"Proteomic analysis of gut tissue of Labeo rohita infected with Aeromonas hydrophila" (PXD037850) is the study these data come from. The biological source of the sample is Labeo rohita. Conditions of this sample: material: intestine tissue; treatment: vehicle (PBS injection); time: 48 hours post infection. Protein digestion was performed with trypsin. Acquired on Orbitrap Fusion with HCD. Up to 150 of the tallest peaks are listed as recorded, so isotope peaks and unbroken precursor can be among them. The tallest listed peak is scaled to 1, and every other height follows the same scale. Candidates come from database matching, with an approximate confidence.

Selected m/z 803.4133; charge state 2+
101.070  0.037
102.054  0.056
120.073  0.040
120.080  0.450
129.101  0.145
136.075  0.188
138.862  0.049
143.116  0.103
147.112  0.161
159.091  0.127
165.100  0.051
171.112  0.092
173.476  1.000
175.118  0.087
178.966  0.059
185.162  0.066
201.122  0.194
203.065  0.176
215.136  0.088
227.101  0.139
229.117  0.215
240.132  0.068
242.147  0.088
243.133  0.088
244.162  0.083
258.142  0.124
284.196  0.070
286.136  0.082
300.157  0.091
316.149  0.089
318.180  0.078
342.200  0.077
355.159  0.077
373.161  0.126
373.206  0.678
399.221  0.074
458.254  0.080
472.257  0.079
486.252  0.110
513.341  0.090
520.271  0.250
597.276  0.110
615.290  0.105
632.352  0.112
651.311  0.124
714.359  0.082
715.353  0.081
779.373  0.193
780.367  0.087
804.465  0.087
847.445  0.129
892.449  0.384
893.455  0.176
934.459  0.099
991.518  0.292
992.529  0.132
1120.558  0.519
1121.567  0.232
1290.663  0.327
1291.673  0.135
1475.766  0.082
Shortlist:
1) SDLGLEVIQMFPEK | almost certain, 99%
Modifications: none | Elemental formula: C72H116N16O23S | Theoretical neutral mass: 1604.8120 Da | Precursor mass error: +0.0 ppm | Backbone bonds with an ion: 10 of 13 | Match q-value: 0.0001 | Precursor neutral mass: 1604.812 Da | Order not fixed by the main ion series: S1-D2, G4-L5, P12-E13
Assigned peaks: 373.206 [y3+], 1120.558 [y9+], 120.080 [imm(F)], 892.449 [y7+], 1290.663 [y11+], 991.518 [y8+], 520.271 [y4+], 1121.567 [y9+ isotope], 229.117 [internal-DL], 201.122 [internal-DL-CO], 779.373 [y6+], 203.065 [b2+], 893.455 [y7+ isotope], 147.112 [y1+], 129.101 [y1-H2O+], 227.101 [internal-PE], 1291.673 [y11+ isotope], 992.529 [y8+ isotope], 258.142 [y2-H2O+], 651.311 [y5+], 486.252 [b5+], 597.276 [b6-H2O+], 615.290 [b6+], 143.116 [internal-LG-CO], 171.112 [internal-LG], 316.149 [b3+], 215.136 [internal-LE-CO], 243.133 [internal-LE], 242.147 [internal-IQ], 714.359 [b7+], 286.136 [internal-DLG], 458.254 [a5+], 472.257 [internal-VIQM], 355.159 [b4-H2O+], 342.200 [internal-LEV], 399.221 [internal-DLGL], 284.196 [internal-LGL], 102.054 [imm(E)], 101.070 [imm(Q)]